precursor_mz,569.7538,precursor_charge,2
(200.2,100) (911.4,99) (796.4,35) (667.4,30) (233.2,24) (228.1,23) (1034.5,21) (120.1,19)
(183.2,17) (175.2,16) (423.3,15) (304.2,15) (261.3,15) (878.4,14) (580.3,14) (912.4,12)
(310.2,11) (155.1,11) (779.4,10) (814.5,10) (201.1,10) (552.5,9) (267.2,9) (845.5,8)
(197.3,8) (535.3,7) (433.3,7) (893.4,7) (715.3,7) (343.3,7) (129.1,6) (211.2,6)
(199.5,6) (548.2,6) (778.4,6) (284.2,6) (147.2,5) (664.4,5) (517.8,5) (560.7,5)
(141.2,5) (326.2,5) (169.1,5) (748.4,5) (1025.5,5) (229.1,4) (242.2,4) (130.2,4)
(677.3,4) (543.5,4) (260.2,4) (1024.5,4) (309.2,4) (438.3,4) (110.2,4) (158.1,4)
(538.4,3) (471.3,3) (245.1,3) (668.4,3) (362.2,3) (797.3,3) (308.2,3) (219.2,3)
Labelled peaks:
175.2 y1 +R
304.2 y2 +E
433.3 y3 +E
580.3 y4 +F
667.4 y5 +S
796.4 y6 +E
911.4 y7 +D
1024.5 y8 +L
228.1 b2 +NL
343.3 b3 +D
158.1 y1-NH3
778.4 y6-H2O
779.4 y6-NH3
893.4 y7-H2O
211.2 b2-NH3
326.2 b3-NH3
200.2 a2
120.1 immonium F
668.4 y5 isotope
797.3 y6 isotope
912.4 y7 isotope
Top candidate: NLDESFEER
Probability: 99%
Mods: none
Mass error: -0.7 ppm
Bond coverage: 8 of 8
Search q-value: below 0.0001
Protein match: Uncharacterized protein (SPN3US_0132, G5DEM5)
Neutral mass: 1137.493 Da

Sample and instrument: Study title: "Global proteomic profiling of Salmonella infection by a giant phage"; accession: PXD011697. Sample: Salmonella phage SPN3US. Sample conditions: material: cells; medium: M9CA medium with glucose. Digested with trypsin. Acquired on Orbitrap Fusion Lumos. Fragments were measured at unit resolution, so match them within 0.5 m/z.